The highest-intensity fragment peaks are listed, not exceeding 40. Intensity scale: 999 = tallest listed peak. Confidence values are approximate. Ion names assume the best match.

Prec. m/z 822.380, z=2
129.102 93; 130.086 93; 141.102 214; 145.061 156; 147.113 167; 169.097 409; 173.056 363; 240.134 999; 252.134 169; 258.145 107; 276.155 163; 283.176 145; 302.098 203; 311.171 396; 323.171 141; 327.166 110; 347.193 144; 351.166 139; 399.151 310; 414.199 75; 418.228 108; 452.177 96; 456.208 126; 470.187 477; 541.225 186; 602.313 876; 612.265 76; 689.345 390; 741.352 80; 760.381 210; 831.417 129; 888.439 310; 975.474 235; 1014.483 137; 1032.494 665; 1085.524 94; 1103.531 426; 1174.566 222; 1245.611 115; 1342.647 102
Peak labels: 147.11 y1 +K, 276.16 y2 +E, 347.19 y3 +A, 418.23 y4 +A, 602.31 y6 +PS, 689.35 y7 +S, 760.38 y8 +A, 831.42 y9 +A, 888.44 y10 +G, 975.47 y11 +S, 1032.49 y12 +G, 1103.53 y13 +A, 1174.57 y14 +A, 1245.61 y15 +A, 1342.65 y16 +P, 173.06 b1 +(carb)-E, 302.10 b2 +E, 399.15 b3 +P, 470.19 b4 +A, 541.23 b5 +A, 612.27 b6 +A, 129.10 y1-H2O, 130.09 y1-NH3, 258.15 y2-H2O, 1014.48 y12-H2O, 1085.52 y13-H2O, 452.18 b4-H2O, 145.06 a1, 141.10 int. PA-CO, 169.10 int. PA, 240.13 int. PAA, 311.17 int. PAAA, 327.17 int. AASP, 456.21 int. PSAAE
Candidates:
1. (carb)-EEPAAAGSGAASPSAAEK (confidence 0.99)
Protein's organism: Homo sapiens

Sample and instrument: Sample organism: Homo sapiens. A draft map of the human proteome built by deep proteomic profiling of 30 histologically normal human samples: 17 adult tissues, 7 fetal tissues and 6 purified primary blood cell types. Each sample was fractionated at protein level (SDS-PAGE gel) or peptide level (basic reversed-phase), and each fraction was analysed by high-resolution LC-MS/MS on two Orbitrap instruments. The sample: clinical group: histologically normal; time: fetal; material: brain; extract: basic reversed-phase peptide fractionation; method: basic reversed-phase fractionation, LTQ Orbitrap Elite; fraction: 18. Digestion of the proteins employed trypsin. Fragmentation by HCD.